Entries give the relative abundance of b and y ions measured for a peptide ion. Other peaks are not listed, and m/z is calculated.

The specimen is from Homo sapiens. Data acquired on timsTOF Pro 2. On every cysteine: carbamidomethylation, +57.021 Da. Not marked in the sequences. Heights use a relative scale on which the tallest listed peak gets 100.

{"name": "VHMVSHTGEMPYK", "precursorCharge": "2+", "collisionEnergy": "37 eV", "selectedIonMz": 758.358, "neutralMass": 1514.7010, "msms": [[1416.640,17,"y12"],[1279.581,50,"y11"],[1148.541,19,"y10"],[1109.487,32,"b10"],[1049.472,42,"y9"],[978.446,39,"b9"],[962.440,21,"y8"],[825.381,34,"y7"],[724.333,61,"y6"],[691.334,27,"b6"],[554.276,78,"b5"],[538.269,38,"y4"],[467.243,68,"b4"],[407.229,63,"y3"],[368.175,100,"b3"],[310.176,58,"y2"],[237.135,52,"b2"]]}

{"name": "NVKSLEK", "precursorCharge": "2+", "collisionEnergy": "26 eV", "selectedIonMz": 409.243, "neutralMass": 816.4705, "msms": [[703.435,42,"y6"],[604.366,100,"y5"],[542.330,39,"b5"],[476.271,76,"y4"],[429.246,67,"b4"],[389.239,97,"y3"],[276.155,45,"y2"]]}

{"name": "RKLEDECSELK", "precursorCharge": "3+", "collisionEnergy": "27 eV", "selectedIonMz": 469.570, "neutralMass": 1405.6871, "msms": [[1147.505,89,"b9"],[880.372,98,"y7"],[771.400,72,"b6"],[765.345,41,"y6"],[642.357,51,"b5"],[636.302,26,"y5"],[630.798,73,"b10^2+"],[574.256,83,"b9^2+"],[527.330,36,"b4"],[476.271,61,"y4"],[466.219,64,"b7^2+"],[389.239,100,"y3"],[321.682,100,"b5^2+"],[285.203,62,"b2"],[260.197,72,"y2"]]}

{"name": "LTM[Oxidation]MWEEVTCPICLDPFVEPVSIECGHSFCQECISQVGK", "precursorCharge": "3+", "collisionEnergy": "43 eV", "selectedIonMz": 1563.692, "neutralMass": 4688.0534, "msms": [[1696.775,39,"y29^2+"],[1507.663,8,"b12"],[1397.635,31,"y24^2+"],[1297.526,21,"b10"],[1226.041,86,"y21^2+"],[1161.519,67,"y20^2+"],[1063.459,100,"y18^2+"],[1036.448,46,"b8"],[963.401,46,"y16^2+"],[937.379,25,"b7"],[818.864,95,"y14^2+"],[808.337,52,"b6"],[791.408,18,"y7"],[631.377,35,"y6"],[518.293,47,"y5"]]}

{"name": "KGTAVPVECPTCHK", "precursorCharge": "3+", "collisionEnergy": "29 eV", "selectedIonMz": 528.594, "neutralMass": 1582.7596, "msms": [[1127.497,14,"y9"],[1030.444,25,"y8"],[931.376,80,"y7"],[802.333,56,"y6"],[782.441,42,"b8"],[653.398,39,"b7"],[642.303,75,"y5"],[564.252,37,"y9^2+"],[554.330,35,"b6"],[545.250,25,"y4"],[471.739,78,"b9^2+"],[457.277,100,"b5"],[444.202,46,"y3"],[358.208,15,"b4"],[321.655,44,"y5^2+"],[284.172,21,"y2"]]}

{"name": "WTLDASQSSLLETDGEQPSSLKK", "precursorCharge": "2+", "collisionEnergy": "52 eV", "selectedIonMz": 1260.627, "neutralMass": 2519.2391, "msms": [[1318.649,15,"y12"],[1189.606,29,"y11"],[1088.558,16,"y10"],[973.531,34,"y9"],[659.409,36,"y6"],[475.324,100,"y4"]]}

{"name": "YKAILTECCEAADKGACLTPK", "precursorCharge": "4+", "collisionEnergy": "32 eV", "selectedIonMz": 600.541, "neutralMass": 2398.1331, "msms": [[1260.625,18,"y12"],[1131.583,34,"y11"],[989.508,59,"y9"],[979.492,32,"b8"],[905.892,57,"y16^2+"],[874.482,53,"y8"],[819.461,49,"b7"],[790.847,85,"y14^2+"],[763.337,63,"b13^2+"],[746.387,72,"y7"],[710.832,57,"y13^2+"],[690.419,45,"b6"],[630.816,85,"y12^2+"],[618.328,8,"y5"],[589.371,18,"b5"],[566.295,78,"y11^2+"],[476.287,34,"b4"],[458.297,100,"y4"],[363.203,78,"b3"],[345.213,35,"y3"],[244.166,83,"y2"]]}

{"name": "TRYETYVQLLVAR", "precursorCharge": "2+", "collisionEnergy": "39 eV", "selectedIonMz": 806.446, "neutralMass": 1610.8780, "msms": [[1437.774,53,"b12"],[1354.737,10,"y11"],[1267.668,67,"b10"],[1191.673,66,"y10"],[1062.631,96,"y9"],[1041.500,81,"b8"],[961.583,47,"y8"],[913.441,50,"b7"],[814.373,11,"b6"],[798.520,61,"y7"],[699.451,62,"y6"],[651.310,94,"b5"],[550.262,54,"b4"],[458.309,100,"y4"],[421.219,52,"b3"]]}